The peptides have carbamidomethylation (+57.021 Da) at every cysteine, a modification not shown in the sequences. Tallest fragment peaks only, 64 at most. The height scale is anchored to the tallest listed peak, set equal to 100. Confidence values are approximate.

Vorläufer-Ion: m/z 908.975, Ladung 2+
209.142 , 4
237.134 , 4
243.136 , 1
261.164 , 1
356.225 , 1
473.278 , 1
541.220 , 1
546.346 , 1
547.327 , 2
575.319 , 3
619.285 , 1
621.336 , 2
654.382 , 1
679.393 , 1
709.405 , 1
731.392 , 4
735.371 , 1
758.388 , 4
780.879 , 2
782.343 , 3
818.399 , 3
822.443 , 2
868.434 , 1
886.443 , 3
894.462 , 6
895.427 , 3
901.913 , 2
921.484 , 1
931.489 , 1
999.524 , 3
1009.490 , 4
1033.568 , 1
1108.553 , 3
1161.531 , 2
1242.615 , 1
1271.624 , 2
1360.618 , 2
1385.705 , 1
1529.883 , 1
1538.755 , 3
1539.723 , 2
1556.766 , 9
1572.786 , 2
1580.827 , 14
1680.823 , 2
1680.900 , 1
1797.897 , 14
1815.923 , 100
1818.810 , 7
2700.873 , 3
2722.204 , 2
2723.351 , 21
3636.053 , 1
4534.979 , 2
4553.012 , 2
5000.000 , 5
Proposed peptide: HVPVIYVDYPGETSLK [fairly confident]
Modified residues: none; Theoretical neutral mass: 1815.9407 Da; Explained intensity: 16%; Bond coverage: 6 of 15; Residues whose order the peaks leave open: H1-V2, P3-I5, P10-K16
Fragment ions: 209.14 a2, 237.13 b2, 546.35 b5, 709.41 b6, 731.39 y7, 894.46 y8, 1009.49 y9, 1108.55 y10, 1271.62 y11, 1580.83 y14

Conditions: The sample derives from Adineta vaga. Sample details: material: whole animal soluble protein extract. Proteins were cut into peptides with trypsin. For these measurements the instrument was timsTOF Pro.